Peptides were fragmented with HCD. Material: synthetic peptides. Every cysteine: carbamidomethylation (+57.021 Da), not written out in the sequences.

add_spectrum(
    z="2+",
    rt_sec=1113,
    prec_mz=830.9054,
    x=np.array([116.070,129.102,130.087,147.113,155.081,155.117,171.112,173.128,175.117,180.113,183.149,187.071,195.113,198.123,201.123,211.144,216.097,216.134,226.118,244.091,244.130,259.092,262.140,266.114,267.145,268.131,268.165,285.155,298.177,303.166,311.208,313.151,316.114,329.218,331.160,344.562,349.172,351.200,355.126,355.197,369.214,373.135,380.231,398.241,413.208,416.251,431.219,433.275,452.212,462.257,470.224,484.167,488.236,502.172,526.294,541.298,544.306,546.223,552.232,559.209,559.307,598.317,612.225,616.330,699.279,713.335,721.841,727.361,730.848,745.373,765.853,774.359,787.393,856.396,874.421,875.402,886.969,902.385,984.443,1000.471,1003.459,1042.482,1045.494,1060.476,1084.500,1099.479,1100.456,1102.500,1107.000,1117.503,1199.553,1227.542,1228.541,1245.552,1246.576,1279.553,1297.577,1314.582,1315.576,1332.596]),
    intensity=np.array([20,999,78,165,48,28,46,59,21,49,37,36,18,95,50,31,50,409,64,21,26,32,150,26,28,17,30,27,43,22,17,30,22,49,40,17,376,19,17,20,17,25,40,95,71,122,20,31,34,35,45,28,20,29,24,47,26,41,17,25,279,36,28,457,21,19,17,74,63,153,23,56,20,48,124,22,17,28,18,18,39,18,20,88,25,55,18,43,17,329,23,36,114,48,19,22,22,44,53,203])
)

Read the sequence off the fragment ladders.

The 2+ precursor at m/z 830.9054 corresponds to a neutral mass of 1659.796 Da.

Reading from the C-terminal end, the y series starts at water plus a proton (19.018):
y1 147.113: +128.095 = K
y2 262.140: +115.027 = D
y3 349.172: +87.032 = S
y4 462.257: +113.085 = L/I
y5 559.307: +97.050 = P
y6 616.330: +57.023 = G
y7 745.373: +129.043 = E
y8 874.421: +129.048 = E
y9 1003.459: +129.038 = E
y10 1060.476: +57.017 = G
y11 1117.503: +57.027 = G
y12 1245.552: +128.049 = Q
y13 1332.596: +87.044 = S
What is left from the last y ion to MH+: 328.21 = residues left unassigned

The b-ion series, read from the N-terminus, with a start of 1.007 (one proton):
b2 201.123: +200.116 = maybe L/I + S, or T + V; order not shown
b3 329.218: +128.095 = K
b4 416.251: +87.033 = S
b5 544.306: +128.055 = Q
b? 787.393: +243.087 = maybe D + Q, or E + N, or G + W; order not shown
b? 1102.500: +315.107 = maybe E + W; order not shown
b? 1199.553: +97.053 = P

The steps fix <200.116>KSQGGEEEGPLSDK, where a mass stands for residues that they leave open. Leu and Ile weigh the same, so both are written L.

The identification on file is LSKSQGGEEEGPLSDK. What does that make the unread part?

200.116 = LS (calculated 200.116)
Calculated mass 1659.795 Da; observed 1659.796 Da.

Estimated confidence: 99%
Identified fragments:
y1	147.113
y2	262.140
y3	349.172
y4	462.257
y5	559.307
y6	616.330
y7	745.373
y8	874.421
y9	1003.459
y10	1060.476
y11	1117.503
y12	1245.552
y13	1332.596
y14++	730.848
y15++	774.359
b2	201.123
b3	329.218
b4	416.251
b5	544.306
b8	787.393
b11	1102.500
b12	1199.553
y1-H2O	129.102
y1-NH3	130.087
y2-H2O	244.130
y3-H2O	331.160
y5-H2O	541.298
y6-H2O	598.317
y7-H2O	727.361
y8-H2O	856.396
y10-H2O	1042.482
y11-H2O	1099.479
y12-H2O	1227.542
y12-NH3	1228.541
y13-H2O	1314.582
y13-NH3	1315.576
y14-H2O++	721.841
y15-NH3++	765.853
b3-H2O	311.208
b4-H2O	398.241
b5-H2O	526.294
b11-H2O	1084.500
a2	173.128
internal GP	155.081
internal PL-CO	183.149
internal GE	187.071
internal SK-H2O	198.123
internal PL	211.144
internal SQ	216.097
internal SK	216.134
internal GGE	244.091
internal EE	259.092
internal GPL	268.165
internal SKS-H2O	285.155
internal PLS	298.177
internal SKS	303.166
internal GEE	316.114
internal GPLS	355.197
internal GGEE	373.135